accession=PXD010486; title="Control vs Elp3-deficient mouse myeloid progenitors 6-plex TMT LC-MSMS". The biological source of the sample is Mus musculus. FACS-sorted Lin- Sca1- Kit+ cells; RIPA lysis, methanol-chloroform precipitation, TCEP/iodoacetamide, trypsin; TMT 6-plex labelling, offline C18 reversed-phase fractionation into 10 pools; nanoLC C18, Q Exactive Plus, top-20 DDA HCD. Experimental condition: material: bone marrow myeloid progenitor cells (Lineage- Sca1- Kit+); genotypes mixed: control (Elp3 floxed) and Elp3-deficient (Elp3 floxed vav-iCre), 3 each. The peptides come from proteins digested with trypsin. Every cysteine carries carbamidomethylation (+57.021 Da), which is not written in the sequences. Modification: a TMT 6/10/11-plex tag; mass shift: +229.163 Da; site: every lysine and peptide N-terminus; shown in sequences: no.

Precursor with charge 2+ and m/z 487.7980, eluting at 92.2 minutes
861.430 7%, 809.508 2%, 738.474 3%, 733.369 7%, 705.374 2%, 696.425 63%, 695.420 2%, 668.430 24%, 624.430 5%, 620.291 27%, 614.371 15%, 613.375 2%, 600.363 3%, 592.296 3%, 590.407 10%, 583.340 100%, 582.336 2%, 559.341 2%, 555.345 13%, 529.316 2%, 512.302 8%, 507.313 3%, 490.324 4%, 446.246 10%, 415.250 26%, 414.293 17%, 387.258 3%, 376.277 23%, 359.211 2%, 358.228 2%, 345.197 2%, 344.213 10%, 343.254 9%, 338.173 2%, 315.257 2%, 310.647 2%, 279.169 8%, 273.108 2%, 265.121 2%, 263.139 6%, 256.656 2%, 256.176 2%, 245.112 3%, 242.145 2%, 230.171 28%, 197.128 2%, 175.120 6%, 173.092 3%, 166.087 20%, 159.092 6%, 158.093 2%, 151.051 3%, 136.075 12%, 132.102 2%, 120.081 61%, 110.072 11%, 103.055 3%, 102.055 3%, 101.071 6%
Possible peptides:
* NAPAIIF	98%
Mods: only the fixed ones | Formula: C44[13C]4H76N9[15N]O11 | Calculated monoisotopic mass: 973.5800 Da | Intensity explained: 59% | Bond coverage: 6 of 6 | Neutral mass: 973.581 Da | Order not fixed by the main ion series: none
Fragment ions:
- imm F, 120.081
- y1, 166.087
- intact tag, 230.171
- y2, 279.169
- b1, 344.213
- a2, 387.258
- b2, 415.250
- b3, 512.302
- a4, 555.345
- b4, 583.340
- a5, 668.430
- b5, 696.425
- b6, 809.508